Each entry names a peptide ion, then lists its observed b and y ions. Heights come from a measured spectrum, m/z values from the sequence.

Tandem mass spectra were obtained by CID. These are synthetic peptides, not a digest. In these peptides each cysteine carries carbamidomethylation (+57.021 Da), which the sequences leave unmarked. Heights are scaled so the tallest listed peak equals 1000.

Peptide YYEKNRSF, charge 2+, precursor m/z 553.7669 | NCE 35
BEGIN PEAKS
780.400	1000 y6
472.235	700 y7(2+)
523.262	610 y4
651.357	590 y5
327.134	320 b2
390.704	270 y6(2+)
471.227	250 b7(2+)
427.711	190 b6(2+)
456.177	160 b3
409.219	90 y3
292.639	70 b4(2+)
253.118	60 y2
943.463	60 y7
326.182	50 y5(2+)
854.416	50 b6
166.086	20 y1
584.271	20 b4
698.314	20 b5
941.448	20 b7
END PEAKS

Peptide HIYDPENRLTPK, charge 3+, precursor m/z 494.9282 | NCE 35
BEGIN PEAKS
477.772	1000 y8(2+)
529.241	530 b4
616.817	160 y10(2+)
364.724	110 y6(2+)
251.150	100 b2
620.309	80 b10(2+)
673.359	70 y11(2+)
244.166	50 y2
728.441	40 y6
755.336	30 b6
173.110	20 y3(2+)
458.297	20 y4
535.285	10 y9(2+)
569.786	10 b9(2+)
668.836	10 b11(2+)
END PEAKS

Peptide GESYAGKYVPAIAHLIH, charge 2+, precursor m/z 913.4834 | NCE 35
BEGIN PEAKS
835.949	1000 b16(2+)
779.407	870 b15(2+)
871.515	750 y8
955.452	450 b9
722.865	430 b14(2+)
1133.647	340 y10
820.451	260 y15(2+)
970.583	210 y9
856.384	200 b8
1236.626	190 b12
1307.663	180 b13
590.341	140 y5
1557.806	140 b15
519.304	130 y4
1318.763	130 y12
1670.890	110 b16
693.320	80 b7
1444.722	70 b14
695.404	50 y13(2+)
703.425	50 y6
884.973	50 y16(2+)
1123.542	50 b11
1261.742	50 y11
1389.800	40 y13
508.204	30 b5
565.225	30 b6
659.885	30 y12(2+)
774.462	30 y7
776.935	30 y14(2+)
269.161	20 y2
382.245	20 y3
631.374	20 y11(2+)
654.335	20 b13(2+)
1052.505	20 b10
436.261	10 y8(2+)
END PEAKS

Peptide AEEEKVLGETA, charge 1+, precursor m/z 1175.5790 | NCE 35
BEGIN PEAKS
985.484	1000 b9
799.420	600 b7
686.336	540 b6
1086.531	470 b10
856.441	220 b8
587.267	160 b5
975.499	110 y9
846.457	90 y8
459.172	60 b4
717.414	50 y7
1104.542	40 y10
490.251	10 y5
END PEAKS